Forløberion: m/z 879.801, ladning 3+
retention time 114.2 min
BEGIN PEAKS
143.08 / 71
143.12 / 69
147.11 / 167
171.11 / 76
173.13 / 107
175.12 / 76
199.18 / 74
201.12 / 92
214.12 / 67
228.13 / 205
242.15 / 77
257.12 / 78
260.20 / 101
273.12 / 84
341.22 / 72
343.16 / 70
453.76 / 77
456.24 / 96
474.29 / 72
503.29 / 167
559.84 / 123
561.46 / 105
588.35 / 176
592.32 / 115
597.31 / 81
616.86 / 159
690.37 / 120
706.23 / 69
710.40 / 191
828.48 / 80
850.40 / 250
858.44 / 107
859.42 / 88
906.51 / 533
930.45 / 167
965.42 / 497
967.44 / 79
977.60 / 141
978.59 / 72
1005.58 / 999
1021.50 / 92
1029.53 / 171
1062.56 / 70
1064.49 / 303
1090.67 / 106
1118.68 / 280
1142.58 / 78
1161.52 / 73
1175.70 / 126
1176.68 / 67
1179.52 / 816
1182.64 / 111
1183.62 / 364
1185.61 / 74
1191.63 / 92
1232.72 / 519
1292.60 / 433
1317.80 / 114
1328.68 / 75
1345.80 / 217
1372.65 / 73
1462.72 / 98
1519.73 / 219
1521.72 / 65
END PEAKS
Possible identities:
1. [Carbamyl]-VNPSRLPVVIGGLLDVDC[Carbamidomethyl]SEDVIK (99%)
Calculated mass: 2636.3844 Da | Bond coverage: 18 of 23 | Residues whose order the peaks leave open: P3-R5, P7-V8, S19-E20, D21-V22
Explained peaks:
ion	m/z
y1	147.11
y2	260.20
y4	474.29
y6	690.37
y7	850.40
y8	965.42
y9	1064.49
y10	1179.52
y11	1292.60
y13	1462.72
y14	1519.73
b1	143.08
b2	257.12
b5	597.31
b6	710.40
b8	906.51
b8++	453.76
b9	1005.58
b9++	503.29
b10	1118.68
b10++	559.84
b11	1175.70
b11++	588.35
b12	1232.72
b12++	616.86
b13	1345.80
y10-H2O	1161.52
y22-NH3++	1182.64
b16-NH3++	828.48
a10	1090.67
a13	1317.80
IG-CO internal	143.12
IG internal	171.11
IGG internal	228.13
IGGL internal	341.22

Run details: The specimen is from Homo sapiens. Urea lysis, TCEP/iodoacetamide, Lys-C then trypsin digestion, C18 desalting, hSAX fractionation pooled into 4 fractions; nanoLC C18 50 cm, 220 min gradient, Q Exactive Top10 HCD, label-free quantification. Recorded for this sample: strain: NB4; material: cells; medium: RPMI-1640; method: label-free nanoLC-MS/MS, Q Exactive, Top10 HCD. enzyme=trypsin. For these spectra the fragmentation method was HCD.